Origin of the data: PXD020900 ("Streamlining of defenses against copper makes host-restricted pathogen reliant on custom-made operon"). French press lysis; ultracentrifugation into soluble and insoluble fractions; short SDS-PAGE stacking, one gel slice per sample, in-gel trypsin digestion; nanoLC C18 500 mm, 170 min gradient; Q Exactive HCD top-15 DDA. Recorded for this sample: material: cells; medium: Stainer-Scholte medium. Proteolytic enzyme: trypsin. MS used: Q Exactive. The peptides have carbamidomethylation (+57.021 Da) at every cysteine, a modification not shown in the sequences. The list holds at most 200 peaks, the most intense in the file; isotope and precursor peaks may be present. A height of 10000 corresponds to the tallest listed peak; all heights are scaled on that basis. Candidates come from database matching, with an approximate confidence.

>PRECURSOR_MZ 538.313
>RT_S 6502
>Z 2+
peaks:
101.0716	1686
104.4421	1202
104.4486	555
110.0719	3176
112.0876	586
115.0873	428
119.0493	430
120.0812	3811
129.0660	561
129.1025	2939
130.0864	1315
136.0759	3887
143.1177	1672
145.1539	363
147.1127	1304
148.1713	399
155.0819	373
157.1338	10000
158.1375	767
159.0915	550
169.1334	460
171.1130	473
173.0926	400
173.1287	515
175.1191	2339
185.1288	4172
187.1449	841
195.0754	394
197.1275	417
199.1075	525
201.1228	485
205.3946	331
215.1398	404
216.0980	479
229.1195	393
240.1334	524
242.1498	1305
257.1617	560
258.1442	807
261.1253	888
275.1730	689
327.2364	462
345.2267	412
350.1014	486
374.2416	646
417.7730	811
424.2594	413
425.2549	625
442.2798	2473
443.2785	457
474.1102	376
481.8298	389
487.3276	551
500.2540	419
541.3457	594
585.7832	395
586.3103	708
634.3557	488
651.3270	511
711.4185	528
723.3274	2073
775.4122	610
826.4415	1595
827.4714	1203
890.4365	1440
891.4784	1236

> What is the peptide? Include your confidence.
LAGSLM(+15.99)LVQK
Assignment confidence: 99%

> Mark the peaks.
101.0716 imm(Q) | 129.1025 y(1)-H2O | 130.0864 y(1)-NH3 | 147.1127 y(1) | 157.1338 a(2) | 158.1375 a(2) M+1 | 185.1288 b(2) | 216.0980 int AGS | 242.1498 b(3) | 257.1617 y(2)-H2O | 258.1442 y(2)-NH3 | 275.1730 y(2) | 374.2416 y(3) | 424.2594 b(5)-H2O | 487.3276 y(4) | 634.3557 y(5)

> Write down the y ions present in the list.
y1, y2, y3, y4 and y5.

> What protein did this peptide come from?
Isoleucine--tRNA ligase (ileS, Q7WKD5), residues 396 to 405.

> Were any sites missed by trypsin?
Missed cleavages: none.

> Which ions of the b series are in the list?
b2 and b3.